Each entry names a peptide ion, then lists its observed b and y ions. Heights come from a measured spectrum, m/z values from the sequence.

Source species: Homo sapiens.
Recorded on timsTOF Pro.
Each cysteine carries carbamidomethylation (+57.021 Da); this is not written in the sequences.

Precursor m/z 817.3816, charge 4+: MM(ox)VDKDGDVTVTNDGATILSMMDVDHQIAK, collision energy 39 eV
279.083, 446 "b2"
459.293, 554 "y4"
504.212, 647 "b9++"
711.378, 302 "y6"
736.300, 697 "b6"
801.405, 611 "y14++"
810.447, 439 "y7"
865.434, 374 "y16++"
908.349, 525 "b8"
922.948, 439 "y17++"
925.474, 431 "y8"
979.969, 690 "y18++"
1007.417, 395 "b9"
1030.493, 999 "y19++"
1040.482, 65 "b20++"
1056.514, 439 "y9"
1187.555, 431 "y10"
1274.587, 489 "y11"

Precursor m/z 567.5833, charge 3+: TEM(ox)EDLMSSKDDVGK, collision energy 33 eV
533.257, 423 "y5"
622.203, 874 "b5"
662.308, 999 "y12++"
748.384, 682 "y7"
835.416, 355 "y8"
966.456, 375 "y9"
1194.567, 230 "y11"

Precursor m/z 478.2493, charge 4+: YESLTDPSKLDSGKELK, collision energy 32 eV
260.197, 570 "y2"
293.113, 309 "b2"
389.239, 549 "y3"
574.356, 382 "y5"
601.343, 999 "y11++"
661.388, 314 "y6"
776.415, 450 "y7"
889.499, 497 "y8"
1017.594, 241 "y9"
1104.626, 371 "y10"

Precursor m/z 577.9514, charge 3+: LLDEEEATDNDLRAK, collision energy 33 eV
374.251, 121 "y3"
487.335, 924 "y4"
566.783, 560 "y10++"
600.288, 191 "b5"
602.362, 554 "y5"
631.305, 416 "y11++"
695.826, 375 "y12++"
716.405, 335 "y6"
753.339, 999 "y13++"
831.432, 450 "y7"
932.480, 479 "y8"
1003.517, 185 "y9"
1261.602, 352 "y11"
1505.671, 173 "y13"

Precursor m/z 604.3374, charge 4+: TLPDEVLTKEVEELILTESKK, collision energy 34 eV
491.282, 963 "y4"
592.330, 699 "y5"
613.337, 757 "b11++"
655.330, 400 "b6"
705.414, 400 "y6"
709.393, 450 "y12++"
768.414, 307 "b7"
773.440, 999 "y13++"
818.498, 150 "y7"
931.582, 571 "y8"
994.562, 335 "y17++"
1052.075, 714 "y18++"
1060.625, 78 "y9"
1189.667, 243 "y10"

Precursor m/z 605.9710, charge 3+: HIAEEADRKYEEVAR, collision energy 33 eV
322.187, 999 "b3"
461.723, 753 "b8++"
525.770, 159 "b9++"
525.788, 348 "y8++"
603.310, 311 "y5"
607.302, 999 "b10++"
618.820, 724 "y10++"
683.341, 876 "y11++"
747.863, 941 "y12++"
766.373, 622 "y6"
783.381, 825 "y13++"
839.923, 673 "y14++"